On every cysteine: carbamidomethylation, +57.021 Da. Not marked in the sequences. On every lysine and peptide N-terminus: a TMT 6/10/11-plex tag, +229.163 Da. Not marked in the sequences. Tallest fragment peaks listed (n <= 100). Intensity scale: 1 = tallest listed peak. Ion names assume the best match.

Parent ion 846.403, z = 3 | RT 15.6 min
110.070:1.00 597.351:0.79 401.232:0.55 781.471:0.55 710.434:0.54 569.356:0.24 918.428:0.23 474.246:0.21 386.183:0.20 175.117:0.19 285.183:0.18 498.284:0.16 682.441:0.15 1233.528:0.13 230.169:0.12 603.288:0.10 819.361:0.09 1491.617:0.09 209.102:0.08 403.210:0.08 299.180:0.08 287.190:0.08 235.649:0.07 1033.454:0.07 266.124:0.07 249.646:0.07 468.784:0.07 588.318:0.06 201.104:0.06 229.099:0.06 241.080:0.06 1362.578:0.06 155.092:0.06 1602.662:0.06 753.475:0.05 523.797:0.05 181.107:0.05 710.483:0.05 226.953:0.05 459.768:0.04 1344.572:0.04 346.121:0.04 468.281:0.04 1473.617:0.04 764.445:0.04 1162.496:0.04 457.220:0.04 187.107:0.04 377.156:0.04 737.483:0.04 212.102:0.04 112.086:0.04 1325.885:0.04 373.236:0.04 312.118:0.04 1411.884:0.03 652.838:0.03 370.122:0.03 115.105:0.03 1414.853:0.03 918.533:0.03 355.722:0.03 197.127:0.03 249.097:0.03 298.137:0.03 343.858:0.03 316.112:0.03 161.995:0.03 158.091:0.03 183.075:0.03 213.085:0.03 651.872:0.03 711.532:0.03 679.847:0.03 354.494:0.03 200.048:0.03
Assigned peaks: 110.070 immonium H; 112.086 immonium R-NH3; 158.091 y1-NH3; 175.117 y1; 181.107 int AH-CO; 187.107 int VS; 197.127 int PV; 201.104 int PM-CO; 209.102 int AH; 212.102 int NP; 229.099 int PM; 230.169 tag ion; 266.124 int HQ; 287.190 b1; 298.137 int EAP; 316.112 int AED; 346.121 int SEE; 373.236 a2; 386.183 y3-NH3; 401.232 b2; 403.210 y3; 457.220 y4-NH3; 459.768 b7 2+; 474.246 y4; 498.284 b3; 523.797 b8 2+; 569.356 a4; 588.318 b9 2+; 597.351 b4; 603.288 y5; 652.838 b10 2+; 679.847 b11-NH3 2+; 682.441 a5; 710.434 b5; 753.475 a6; 764.445 b6-NH3; 781.471 b6; 819.361 y7; 918.428 y8; 918.533 b7; 1033.454 y9; 1162.496 y10; 1233.528 y11; 1344.572 y12-H2O; 1362.578 y12; 1473.617 y13-H2O; 1491.617 y13
Potential peptides:
1) GNPVIAHQEEAEDVSEEAPMR - very high
Modifications: only the fixed ones | Calculated mass: 2536.2067 Da | Intensity explained: 83% | Cleavages seen: 18 of 20 | Measured neutral mass: 2536.187 Da | Residues whose order the peaks leave open: S15-E16, P19-M20

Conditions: The peptides come from proteins digested with trypsin. Note that fragmentation was by HCD.